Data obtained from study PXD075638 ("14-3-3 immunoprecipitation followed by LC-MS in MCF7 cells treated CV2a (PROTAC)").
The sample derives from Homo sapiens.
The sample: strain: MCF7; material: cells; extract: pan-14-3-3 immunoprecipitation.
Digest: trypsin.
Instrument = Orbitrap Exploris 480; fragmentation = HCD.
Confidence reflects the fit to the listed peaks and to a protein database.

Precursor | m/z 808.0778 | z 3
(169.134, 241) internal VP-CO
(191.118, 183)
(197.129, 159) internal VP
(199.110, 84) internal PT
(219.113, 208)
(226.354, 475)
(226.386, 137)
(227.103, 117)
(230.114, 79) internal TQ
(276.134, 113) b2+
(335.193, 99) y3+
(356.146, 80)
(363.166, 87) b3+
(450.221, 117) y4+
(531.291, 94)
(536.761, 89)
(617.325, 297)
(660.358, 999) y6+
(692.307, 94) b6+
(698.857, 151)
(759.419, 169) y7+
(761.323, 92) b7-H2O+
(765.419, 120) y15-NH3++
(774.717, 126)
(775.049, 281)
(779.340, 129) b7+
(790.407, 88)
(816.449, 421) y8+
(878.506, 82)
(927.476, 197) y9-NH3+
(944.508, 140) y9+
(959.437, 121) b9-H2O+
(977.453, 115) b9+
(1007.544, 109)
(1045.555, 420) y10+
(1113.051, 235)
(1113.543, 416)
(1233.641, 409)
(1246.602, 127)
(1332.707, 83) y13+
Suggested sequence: QFSPTMSPTLSSITQGVPLDTSK
Confidence: 0.99
PTMs: none | Calculated monoisotopic mass: 2421.2097 Da | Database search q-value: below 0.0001 | From protein: CREB-regulated transcription coactivator 2 (CRTC2, Q53ET0) | Protein positions: 454-476 | Protein's organism: Homo sapiens | Measured neutral mass: 2421.212 Da | Stretches of unproven order: Q1-F2, P4-M6, P8-T9, S11-I13, P18-L19, T21-K23